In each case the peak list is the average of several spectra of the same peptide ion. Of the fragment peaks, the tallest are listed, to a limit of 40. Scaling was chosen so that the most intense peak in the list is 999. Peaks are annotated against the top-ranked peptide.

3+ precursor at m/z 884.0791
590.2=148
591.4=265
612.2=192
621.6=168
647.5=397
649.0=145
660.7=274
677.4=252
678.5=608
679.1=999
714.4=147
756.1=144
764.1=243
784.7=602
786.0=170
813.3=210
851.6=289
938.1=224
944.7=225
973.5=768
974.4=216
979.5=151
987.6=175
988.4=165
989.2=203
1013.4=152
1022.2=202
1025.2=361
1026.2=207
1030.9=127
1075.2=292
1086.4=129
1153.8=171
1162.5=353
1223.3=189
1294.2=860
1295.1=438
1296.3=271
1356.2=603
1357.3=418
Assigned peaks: 590.2 y6, 612.2 b11^2, 647.5 b12^2, 679.1 y14^2, 714.4 y15^2, 764.1 y8, 813.3 b15^2, 938.1 y10, 987.6 b19^2, 1025.2 y11, 1026.2 y11 isotope, 1030.9 b20^2, 1223.3 b11, 1294.2 b12, 1295.1 b12 isotope, 1356.2 y14, 1357.3 y14 isotope
Top hit: EELHPTTSSQLAPSFSSSSSSSSGPR (prob. 90%)
Bonds covered: 7 of 25 | Protein's organism: Rattus norvegicus | Residues whose order the peaks leave open: E1-L11, P13-F15, S21-R26

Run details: This sample is of Rattus norvegicus origin. Fragmentation technique: CID. Fragment tolerance: 0.5 m/z.